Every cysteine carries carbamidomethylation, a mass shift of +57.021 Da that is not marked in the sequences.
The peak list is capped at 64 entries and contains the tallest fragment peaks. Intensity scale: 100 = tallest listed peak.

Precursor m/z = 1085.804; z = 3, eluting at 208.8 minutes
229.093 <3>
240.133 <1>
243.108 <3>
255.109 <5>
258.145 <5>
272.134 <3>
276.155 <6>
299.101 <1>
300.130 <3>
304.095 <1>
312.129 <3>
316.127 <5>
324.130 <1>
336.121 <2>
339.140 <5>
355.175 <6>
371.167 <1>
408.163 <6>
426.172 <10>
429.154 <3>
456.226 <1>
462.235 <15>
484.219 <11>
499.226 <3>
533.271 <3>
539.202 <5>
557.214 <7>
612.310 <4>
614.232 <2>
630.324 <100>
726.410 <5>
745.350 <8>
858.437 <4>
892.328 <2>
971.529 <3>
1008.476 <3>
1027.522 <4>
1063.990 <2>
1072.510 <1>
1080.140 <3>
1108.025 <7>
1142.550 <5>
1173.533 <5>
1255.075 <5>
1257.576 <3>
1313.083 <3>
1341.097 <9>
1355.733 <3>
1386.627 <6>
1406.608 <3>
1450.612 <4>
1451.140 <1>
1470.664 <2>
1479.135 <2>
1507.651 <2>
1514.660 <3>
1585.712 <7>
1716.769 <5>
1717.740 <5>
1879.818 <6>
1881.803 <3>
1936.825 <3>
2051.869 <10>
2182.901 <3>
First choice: GAGGGGSMGDYMAQEDDWDRDLLLDPAWEK - firm, 99%
Calculated monoisotopic mass: 3254.3921 Da | Backbone bonds with an ion: 17 of 29 | Protein match: Alpha-actinin-4 (ACTN4, O43707) | Order not shown by the fragments: G1-G4, G6-S7, G9-D10, E15-D19, R20-L22, E29-K30
Fragment annotation:
internal GGGG: 229.093
b4: 243.108
y2-H2O: 258.145
a5: 272.134
y2: 276.155
b5: 300.130
internal MGD: 304.095
internal WE: 316.127
internal GDY: 336.121
b6-H2O: 339.140
internal PAW: 355.175
b7-H2O: 426.172
y3: 462.235
internal PAWE: 484.219
y4: 533.271
b8-H2O: 557.214
y5-H2O: 612.310
b9-H2O: 614.232
y5: 630.324
y6: 745.350
y7: 858.437
b11-H2O: 892.328
y8: 971.529
y16²⁺: 1008.476
y17-NH3²⁺: 1063.990
y17²⁺: 1072.510
parent-NH3³⁺: 1080.140
y18²⁺: 1108.025
y19²⁺: 1173.533
y20²⁺: 1255.075
y22²⁺: 1341.097
y11: 1355.733
y23²⁺: 1406.608

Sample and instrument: Sample origin: Homo sapiens. Sample details: material: colon mucosa biopsy; clinical group: rheumatoid arthritis, gastrointestinal healthy; method: label-free LC-MS/MS, Q Exactive Plus, positive DDA. The spectra were recorded with HCD fragmentation.